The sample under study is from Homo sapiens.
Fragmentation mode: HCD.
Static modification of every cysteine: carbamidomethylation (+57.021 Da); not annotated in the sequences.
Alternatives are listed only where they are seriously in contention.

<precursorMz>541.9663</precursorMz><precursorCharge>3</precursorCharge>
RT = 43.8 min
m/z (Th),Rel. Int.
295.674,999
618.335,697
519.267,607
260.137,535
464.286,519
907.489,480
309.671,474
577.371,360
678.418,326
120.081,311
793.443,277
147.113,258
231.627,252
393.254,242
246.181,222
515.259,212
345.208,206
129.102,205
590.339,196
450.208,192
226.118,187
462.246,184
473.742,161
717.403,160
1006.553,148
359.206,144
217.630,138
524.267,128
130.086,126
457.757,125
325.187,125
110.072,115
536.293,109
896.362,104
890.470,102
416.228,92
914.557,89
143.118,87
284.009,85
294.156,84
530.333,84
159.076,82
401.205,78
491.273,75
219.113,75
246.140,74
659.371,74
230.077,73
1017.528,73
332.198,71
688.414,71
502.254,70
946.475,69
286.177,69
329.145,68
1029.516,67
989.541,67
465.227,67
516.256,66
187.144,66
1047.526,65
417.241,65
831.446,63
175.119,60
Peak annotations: [(147.113, "y1"), (246.181, "y2"), (393.254, "y3"), (464.286, "y4"), (577.371, "y5"), (678.418, "y6"), (793.443, "y7"), (907.489, "y8"), (1006.553, "y9"), (226.118, "b2"), (325.187, "b3"), (462.246, "b4"), (231.627, "b4^2+"), (519.267, "b5"), (260.137, "b5^2+"), (618.335, "b6"), (309.671, "b6^2+"), (717.403, "b7"), (359.206, "b7^2+"), (831.446, "b8"), (416.228, "b8^2+"), (946.475, "b9"), (473.742, "b9^2+"), (1047.526, "b10"), (524.267, "b10^2+"), (129.102, "y1-H2O"), (130.086, "y1-NH3"), (890.470, "y8-NH3"), (465.227, "b9-NH3^2+"), (1029.516, "b10-H2O"), (515.259, "b10-H2O^2+"), (491.273, "a5"), (590.339, "a6"), (536.293, "precursor-NH3^3+"), (219.113, "int. AF"), (230.077, "int. ND"), (286.177, "int. TIA"), (294.156, "int. VHG"), (329.145, "int. VND"), (332.198, "int. IAF"), (401.205, "int. DTIA"), (110.072, "Imm-H"), (120.081, "Imm-F")]
Candidate sequences:
#1 PQVHGVVNDTIAFVK (0.99)
Modifications: none
Theoretical neutral mass: 1622.8780 Da
Error: -0.6 ppm
Intensity explained: 76%
Cleavages seen: 13 of 14
Taxon: Homo sapiens
Observed mass: 1622.877 Da
Residues the ladder does not order: P1-Q2